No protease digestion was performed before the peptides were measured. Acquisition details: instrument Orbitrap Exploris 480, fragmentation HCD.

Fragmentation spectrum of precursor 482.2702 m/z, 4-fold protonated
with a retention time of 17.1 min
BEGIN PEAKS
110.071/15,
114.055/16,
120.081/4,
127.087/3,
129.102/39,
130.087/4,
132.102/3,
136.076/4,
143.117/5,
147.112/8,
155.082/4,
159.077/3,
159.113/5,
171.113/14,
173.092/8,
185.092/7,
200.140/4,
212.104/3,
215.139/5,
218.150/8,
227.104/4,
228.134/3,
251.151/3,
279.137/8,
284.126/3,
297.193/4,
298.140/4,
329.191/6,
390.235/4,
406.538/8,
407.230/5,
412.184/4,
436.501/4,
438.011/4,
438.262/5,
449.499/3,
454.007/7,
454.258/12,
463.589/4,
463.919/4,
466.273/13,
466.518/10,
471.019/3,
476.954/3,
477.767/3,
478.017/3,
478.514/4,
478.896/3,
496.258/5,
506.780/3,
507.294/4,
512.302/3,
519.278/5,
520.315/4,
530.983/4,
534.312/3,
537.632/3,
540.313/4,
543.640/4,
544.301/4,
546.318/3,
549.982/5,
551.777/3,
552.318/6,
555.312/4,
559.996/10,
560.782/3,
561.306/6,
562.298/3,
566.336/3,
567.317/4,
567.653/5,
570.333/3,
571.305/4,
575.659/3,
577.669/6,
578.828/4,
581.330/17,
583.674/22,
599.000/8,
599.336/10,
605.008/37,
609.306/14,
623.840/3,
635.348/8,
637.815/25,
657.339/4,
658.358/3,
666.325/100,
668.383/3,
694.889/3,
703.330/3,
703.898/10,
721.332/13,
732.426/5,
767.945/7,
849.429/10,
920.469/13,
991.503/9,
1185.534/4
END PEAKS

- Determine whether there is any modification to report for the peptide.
  Yes. Modification list: acetylation on the N-terminus and oxidation on M15.

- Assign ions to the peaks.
  132.102 y1, 279.137 y2, 407.230 y3, 520.315 y4, 329.191 y5++, 552.318 y13+++, 581.330 y14+++, 605.008 y15+++, 454.007 y15++++, 114.055 b1, 185.092 b2, 506.780 b9++, 571.305 b10++, 635.348 b11++, 549.982 b14+++, 215.139 y2-CH4SO, 297.193 y5-CH4SO++, 562.298 b10-H2O++, 466.273 precursor-CH4SO++++, 477.767 precursor-H2O++++, 478.017 precursor-NH3++++, 110.071 immonium H, 454.258 y15++++ isotope

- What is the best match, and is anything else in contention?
  [Acetyl]-AASAKRKQEEKHLKM[Oxidation]L
ID confidence: 99%
Likely interfering peptide: LGGPEAAKSDETAAK [z=3] - 147.112 y1, 171.113 b2, 218.150 y2, 228.134 b3, 390.235 y4, 519.278 y5, 721.332 y7, 849.429 y8, 920.469 y9, 991.503 y10